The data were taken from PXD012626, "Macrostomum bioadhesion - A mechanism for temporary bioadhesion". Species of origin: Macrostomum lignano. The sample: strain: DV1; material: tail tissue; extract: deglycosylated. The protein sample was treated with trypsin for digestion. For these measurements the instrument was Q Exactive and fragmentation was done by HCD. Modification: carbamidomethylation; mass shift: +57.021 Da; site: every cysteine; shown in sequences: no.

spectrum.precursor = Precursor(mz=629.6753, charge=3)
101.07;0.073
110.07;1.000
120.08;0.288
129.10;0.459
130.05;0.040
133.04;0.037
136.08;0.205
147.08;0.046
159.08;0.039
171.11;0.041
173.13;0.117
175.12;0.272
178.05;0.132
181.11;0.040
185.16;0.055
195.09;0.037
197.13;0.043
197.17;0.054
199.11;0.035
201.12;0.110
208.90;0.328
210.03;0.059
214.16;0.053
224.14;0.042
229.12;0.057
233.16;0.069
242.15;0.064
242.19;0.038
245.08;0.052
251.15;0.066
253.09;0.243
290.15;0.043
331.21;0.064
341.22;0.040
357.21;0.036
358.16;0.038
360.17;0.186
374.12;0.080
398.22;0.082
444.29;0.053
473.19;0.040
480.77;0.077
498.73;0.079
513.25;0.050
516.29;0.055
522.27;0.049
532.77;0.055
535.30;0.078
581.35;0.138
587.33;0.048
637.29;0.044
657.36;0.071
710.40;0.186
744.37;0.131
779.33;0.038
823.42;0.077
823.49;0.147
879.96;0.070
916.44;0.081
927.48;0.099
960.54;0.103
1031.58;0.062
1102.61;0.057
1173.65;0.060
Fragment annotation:
y1: 175.12
y3: 331.21
y4: 444.29
y5: 581.35
y6: 710.40
y8: 960.54
y8^2: 480.77
y9: 1031.58
y9^2: 516.29
y10: 1102.61
y11: 1173.65
y11^2: 587.33
y15^2: 823.42
y16^2: 879.96
b2: 242.19
b3: 357.21
b9: 927.48
b10^2: 532.77
int VA: 171.11
int LD-CO: 201.12
int LD: 229.12
int VAA: 242.15
int DE: 245.08
int HL: 251.15
int LDE: 358.16
int DEE: 374.12
int DEEV: 473.19
imm. H: 110.07
Best candidate: KLDEEVAAAHLEHLGVR - 0.99
Mods: none
Formula: C82H135N25O26
Monoisotopic mass: 1886.0010 Da
Bonds covered: 13 of 16
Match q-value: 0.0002
Measured neutral mass: 1886.004 Da
Order not shown by the fragments: E4-V6, G15-V16